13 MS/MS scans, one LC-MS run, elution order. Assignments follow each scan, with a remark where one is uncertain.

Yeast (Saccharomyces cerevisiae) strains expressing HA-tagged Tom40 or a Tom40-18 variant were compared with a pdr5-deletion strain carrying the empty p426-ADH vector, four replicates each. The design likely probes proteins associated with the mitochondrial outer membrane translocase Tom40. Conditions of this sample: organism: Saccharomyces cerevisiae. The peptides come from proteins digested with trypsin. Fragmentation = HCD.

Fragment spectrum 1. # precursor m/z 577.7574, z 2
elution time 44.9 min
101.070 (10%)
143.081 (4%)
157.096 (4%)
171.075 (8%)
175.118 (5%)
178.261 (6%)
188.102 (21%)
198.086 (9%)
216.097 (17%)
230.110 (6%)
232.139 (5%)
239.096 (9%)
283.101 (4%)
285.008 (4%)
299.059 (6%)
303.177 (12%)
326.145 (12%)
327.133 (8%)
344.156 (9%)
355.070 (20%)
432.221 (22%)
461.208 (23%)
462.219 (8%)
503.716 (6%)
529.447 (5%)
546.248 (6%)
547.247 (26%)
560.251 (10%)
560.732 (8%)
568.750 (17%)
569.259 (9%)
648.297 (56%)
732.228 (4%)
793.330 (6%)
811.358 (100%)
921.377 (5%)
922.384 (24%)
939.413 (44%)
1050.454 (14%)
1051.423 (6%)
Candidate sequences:
1. NTQYTDEAGR - 0.99
Error: +0.2 ppm
Peaks accounted for:
ion	m/z
Q immonium	101.070
y1	175.118
a2	188.102
b2-H2O	198.086
b2	216.097
y2	232.139
y3	303.177
b3-H2O	326.145
b3-NH3	327.133
b3	344.156
y4	432.221
y8-H2O(2+)	461.208
y5	547.247
prec-H2O(2+)	568.750
y6	648.297
y7	811.358
y8-NH3	922.384
y8	939.413

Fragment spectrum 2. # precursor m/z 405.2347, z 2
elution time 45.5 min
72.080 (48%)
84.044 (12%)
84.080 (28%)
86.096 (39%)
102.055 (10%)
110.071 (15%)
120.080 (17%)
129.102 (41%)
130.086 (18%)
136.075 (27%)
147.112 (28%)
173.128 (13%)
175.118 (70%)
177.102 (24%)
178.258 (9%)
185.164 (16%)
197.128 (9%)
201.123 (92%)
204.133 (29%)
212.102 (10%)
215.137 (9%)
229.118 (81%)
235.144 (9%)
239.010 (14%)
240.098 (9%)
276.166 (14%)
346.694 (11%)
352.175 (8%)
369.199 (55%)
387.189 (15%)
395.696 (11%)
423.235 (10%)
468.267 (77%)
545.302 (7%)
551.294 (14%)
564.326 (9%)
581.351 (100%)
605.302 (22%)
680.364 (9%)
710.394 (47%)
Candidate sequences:
1. VEIVGHR - 0.99
Error: -0.9 ppm
Peaks accounted for:
ion	m/z
V immonium	72.080
E-H2O immonium	84.044
L/I immonium	86.096
E immonium	102.055
H immonium	110.071
y1	175.118
a2	201.123
b2	229.118
y6-H2O(2+)	346.694
y3-NH3	352.175
y3	369.199
y4	468.267
y5-NH3	564.326
y5	581.351
y6	710.394

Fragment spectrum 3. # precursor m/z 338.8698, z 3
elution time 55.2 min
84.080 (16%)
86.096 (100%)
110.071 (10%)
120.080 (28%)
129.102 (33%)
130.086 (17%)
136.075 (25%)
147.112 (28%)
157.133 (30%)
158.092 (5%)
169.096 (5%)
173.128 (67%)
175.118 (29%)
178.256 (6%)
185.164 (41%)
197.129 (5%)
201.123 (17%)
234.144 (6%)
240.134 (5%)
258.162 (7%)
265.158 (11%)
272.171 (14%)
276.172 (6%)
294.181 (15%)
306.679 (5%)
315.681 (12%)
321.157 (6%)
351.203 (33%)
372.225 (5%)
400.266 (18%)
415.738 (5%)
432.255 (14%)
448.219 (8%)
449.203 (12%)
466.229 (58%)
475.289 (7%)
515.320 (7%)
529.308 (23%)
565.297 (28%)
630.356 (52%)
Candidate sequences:
1. ALSLTEKPR - 0.99
Error: +0.6 ppm
Peaks accounted for:
ion	m/z
K-NH3 immonium	84.080
L/I immonium	86.096
a2	157.133
y1-NH3	158.092
y1	175.118
y4(2+)	265.158
y2	272.171
y5-H2O(2+)	306.679
y5(2+)	315.681
y3	400.266
y7(2+)	415.738
y4	529.308
y5	630.356

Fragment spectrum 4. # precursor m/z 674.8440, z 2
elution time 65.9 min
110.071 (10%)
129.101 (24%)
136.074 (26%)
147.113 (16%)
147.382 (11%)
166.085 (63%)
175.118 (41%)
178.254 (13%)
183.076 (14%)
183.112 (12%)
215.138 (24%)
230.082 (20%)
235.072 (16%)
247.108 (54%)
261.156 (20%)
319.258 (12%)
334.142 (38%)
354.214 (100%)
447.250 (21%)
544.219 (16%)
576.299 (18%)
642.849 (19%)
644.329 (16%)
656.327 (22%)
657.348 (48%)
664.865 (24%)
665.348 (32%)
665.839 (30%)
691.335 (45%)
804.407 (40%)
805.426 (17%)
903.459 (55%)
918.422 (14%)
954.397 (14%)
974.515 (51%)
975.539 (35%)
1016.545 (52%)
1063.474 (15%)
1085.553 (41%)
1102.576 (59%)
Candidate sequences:
1. VM[+15.9949]QGLIDESVNK - 0.99
Error: +2.2 ppm
Peaks accounted for:
ion	m/z
y1-H2O	129.101
y1	147.113
b2-CH4SO	183.112
b2	247.108
y2	261.156
y4	447.250
y5	576.299
prec-H2O(2+)	665.839
y6	691.335
y7	804.407
y9	974.515
y10-NH3	1085.553
y10	1102.576

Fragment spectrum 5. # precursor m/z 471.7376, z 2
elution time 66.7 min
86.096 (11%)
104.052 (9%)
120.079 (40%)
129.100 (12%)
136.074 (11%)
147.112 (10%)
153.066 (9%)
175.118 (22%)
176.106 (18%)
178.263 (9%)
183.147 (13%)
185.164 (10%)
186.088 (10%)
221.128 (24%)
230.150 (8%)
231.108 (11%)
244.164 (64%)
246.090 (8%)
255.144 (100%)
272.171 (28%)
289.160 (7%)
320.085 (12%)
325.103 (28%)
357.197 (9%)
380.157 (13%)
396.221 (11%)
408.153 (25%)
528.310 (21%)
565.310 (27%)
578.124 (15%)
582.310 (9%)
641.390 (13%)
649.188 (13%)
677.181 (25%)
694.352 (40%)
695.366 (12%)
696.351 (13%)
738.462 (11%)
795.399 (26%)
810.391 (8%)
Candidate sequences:
1. FTEYLNR - 0.99
Error: -0.0 ppm
Peaks accounted for:
ion	m/z
L/I immonium	86.096
F immonium	120.079
Y immonium	136.074
y1	175.118
a2	221.128
y2	289.160
y4	565.310
y5	694.352
y6	795.399

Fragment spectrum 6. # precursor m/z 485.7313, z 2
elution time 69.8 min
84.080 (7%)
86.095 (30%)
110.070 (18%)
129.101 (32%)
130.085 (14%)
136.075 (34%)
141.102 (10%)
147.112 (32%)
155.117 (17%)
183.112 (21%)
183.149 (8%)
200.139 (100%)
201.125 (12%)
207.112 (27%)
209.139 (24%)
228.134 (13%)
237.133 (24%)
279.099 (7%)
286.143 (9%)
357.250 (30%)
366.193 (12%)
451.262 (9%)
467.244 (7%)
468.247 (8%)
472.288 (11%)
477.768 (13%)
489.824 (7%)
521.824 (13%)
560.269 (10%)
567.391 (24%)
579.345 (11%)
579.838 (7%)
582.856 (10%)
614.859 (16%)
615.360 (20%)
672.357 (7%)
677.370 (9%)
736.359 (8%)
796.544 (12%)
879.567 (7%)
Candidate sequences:
1. SFVDDM[+15.9949]LK - 0.90
Error: +0.3 ppm
Peaks accounted for:
ion	m/z
K-NH3 immonium	84.080
L/I immonium	86.095
y1-H2O	129.101
y1-NH3	130.085
y1	147.112
a2	207.112
y6-CH4SO	672.357
y6	736.359

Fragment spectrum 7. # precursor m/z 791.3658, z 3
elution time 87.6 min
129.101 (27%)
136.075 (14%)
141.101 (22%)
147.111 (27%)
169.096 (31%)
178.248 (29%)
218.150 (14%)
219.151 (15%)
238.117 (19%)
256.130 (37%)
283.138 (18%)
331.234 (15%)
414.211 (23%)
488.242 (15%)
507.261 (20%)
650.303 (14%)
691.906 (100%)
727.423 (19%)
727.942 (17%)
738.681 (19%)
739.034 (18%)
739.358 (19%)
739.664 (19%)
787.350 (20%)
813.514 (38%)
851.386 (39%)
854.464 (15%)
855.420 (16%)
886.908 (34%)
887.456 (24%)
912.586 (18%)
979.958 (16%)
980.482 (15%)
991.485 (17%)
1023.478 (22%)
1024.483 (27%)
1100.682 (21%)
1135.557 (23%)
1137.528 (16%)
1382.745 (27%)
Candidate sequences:
1. GTPASWASMNAYSGHSFIM[+15.9949]VNK - 0.90
Error: +1.3 ppm
Peaks accounted for:
ion	m/z
y1-H2O	129.101
Y immonium	136.075
y1	147.111
b3-H2O	238.117
b3	256.130
y4	507.261
y15(2+)	851.386
y16(2+)	886.908
y17(2+)	979.958
y8	991.485
y18(2+)	1023.478
y10	1135.557

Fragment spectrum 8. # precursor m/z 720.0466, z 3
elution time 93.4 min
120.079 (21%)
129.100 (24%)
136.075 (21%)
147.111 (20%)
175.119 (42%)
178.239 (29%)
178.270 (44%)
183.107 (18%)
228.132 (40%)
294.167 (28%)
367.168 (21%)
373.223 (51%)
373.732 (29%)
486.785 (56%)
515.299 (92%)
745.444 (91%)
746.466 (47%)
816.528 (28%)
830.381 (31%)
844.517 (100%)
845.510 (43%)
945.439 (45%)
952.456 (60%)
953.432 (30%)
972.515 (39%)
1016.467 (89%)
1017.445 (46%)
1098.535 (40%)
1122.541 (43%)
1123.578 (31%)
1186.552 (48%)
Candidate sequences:
1. HRPIALGVQGLADTYM[+15.9949]MLR - 0.55
2. HRPIALGVQGLADTYMM[+15.9949]LR - 0.35
Peaks accounted for for the leading candidate:
ion	m/z
Y immonium	136.075
y1	175.119
internal-VQ	228.132
b2	294.167
b7(2+)	373.223
b9(2+)	486.785
b10(2+)	515.299
b7	745.444
y6	830.381
b8	844.517
y8-CH4SO	952.456
y8	1016.467
y10	1186.552

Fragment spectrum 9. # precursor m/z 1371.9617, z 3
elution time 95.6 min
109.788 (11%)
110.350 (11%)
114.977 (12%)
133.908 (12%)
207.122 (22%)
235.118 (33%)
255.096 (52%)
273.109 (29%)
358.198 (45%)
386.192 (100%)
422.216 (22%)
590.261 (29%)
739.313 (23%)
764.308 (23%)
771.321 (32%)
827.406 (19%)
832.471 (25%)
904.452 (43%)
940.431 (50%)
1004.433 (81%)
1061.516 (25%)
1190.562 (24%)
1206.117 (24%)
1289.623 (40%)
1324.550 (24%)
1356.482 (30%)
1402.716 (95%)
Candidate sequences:
1. [+42.0106]-TEILPHVNDEVLPAEYELNQPEPEHC[+71.0371]PGPESDM[+15.9949]AGK - 0.90
Peaks accounted for:
ion	m/z
internal-PH-CO	207.122
internal-PH	235.118
b2-H2O	255.096
b2	273.109
a3	358.198
b3	386.192
y14(2+)	771.321
b7	832.471
y10-CH4SO	940.431
y10	1004.433
b9	1061.516
b10	1190.562
b11	1289.623
b12	1402.716

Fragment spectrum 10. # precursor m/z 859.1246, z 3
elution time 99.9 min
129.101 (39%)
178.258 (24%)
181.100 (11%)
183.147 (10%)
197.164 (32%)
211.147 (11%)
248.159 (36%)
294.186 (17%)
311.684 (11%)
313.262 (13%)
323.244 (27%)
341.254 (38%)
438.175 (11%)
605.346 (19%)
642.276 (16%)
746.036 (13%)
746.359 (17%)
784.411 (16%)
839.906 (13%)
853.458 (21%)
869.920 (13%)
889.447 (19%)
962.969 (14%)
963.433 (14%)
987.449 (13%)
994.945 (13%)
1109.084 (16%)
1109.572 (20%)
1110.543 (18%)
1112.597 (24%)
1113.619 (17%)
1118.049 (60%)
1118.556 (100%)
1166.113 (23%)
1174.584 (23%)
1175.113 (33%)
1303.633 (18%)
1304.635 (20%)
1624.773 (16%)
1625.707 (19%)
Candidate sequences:
1. KVLPTLSVLFC[+71.0371]GEIDHFKNDTK - 0.90
Peaks accounted for:
ion	m/z
y1-H2O	129.101
b2-NH3	211.147
y2	248.159
a3	313.262
b3-H2O	323.244
b3	341.254
prec-NH3(3+)	853.458
y7	889.447
y8-NH3	987.449
y19(2+)	1118.049
y19(2+) isotope	1118.556
y20(2+)	1174.584
y11	1303.633
y11 isotope	1304.635
y13	1624.773

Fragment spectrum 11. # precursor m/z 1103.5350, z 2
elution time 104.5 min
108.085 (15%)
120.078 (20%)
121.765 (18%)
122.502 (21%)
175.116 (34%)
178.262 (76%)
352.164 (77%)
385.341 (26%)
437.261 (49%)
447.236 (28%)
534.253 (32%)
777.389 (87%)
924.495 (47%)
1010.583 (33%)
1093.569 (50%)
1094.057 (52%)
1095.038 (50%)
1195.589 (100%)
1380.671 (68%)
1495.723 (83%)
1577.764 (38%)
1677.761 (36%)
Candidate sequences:
1. FGFIVM[+15.9949]DGQGTLFGSVSGNTR - 0.90
Error: +1.4 ppm
Peaks accounted for:
ion	m/z
F immonium	120.078
y1	175.116
b3	352.164
y4	447.236
y5	534.253
y8	777.389
prec-NH3(2+)	1095.038
y12	1195.589
y14	1380.671
y15	1495.723

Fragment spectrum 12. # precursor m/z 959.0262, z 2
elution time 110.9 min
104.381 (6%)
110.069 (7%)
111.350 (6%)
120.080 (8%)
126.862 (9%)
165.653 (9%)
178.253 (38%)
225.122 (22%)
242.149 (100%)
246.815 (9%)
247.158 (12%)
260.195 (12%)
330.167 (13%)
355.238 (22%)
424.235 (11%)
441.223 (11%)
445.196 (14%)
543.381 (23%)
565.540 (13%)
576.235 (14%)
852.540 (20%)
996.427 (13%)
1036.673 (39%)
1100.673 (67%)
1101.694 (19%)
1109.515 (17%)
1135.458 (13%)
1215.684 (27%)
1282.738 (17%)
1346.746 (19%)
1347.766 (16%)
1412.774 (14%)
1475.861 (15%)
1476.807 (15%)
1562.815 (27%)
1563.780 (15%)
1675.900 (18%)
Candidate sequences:
1. LQLSEMDPSM[+15.9949]LIGILIK - 0.90
Error: +0.8 ppm
Peaks accounted for:
ion	m/z
b2-NH3	225.122
b2	242.149
y2	260.195
internal-LSE	330.167
b3	355.238
y5	543.381
y10-CH4SO	1036.673
y10	1100.673
y11	1215.684
y12-CH4SO	1282.738
y12	1346.746
y14	1562.815
y15	1675.900

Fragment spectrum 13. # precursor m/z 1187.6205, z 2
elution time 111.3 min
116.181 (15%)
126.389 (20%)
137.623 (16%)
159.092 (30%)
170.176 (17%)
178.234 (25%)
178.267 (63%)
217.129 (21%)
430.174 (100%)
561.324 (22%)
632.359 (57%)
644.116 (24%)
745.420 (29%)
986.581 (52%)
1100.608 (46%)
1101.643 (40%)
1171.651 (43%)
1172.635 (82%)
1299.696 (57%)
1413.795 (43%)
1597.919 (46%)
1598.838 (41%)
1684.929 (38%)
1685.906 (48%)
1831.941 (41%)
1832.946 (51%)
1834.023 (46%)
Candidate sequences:
1. QDWIFSGQLQANGALIASLWR - 0.90
Error: +1.5 ppm
Peaks accounted for:
ion	m/z
W immonium	159.092
b3	430.174
y4	561.324
y5	632.359
y9	986.581
y10	1100.608
y11	1171.651
y12	1299.696
y16	1684.929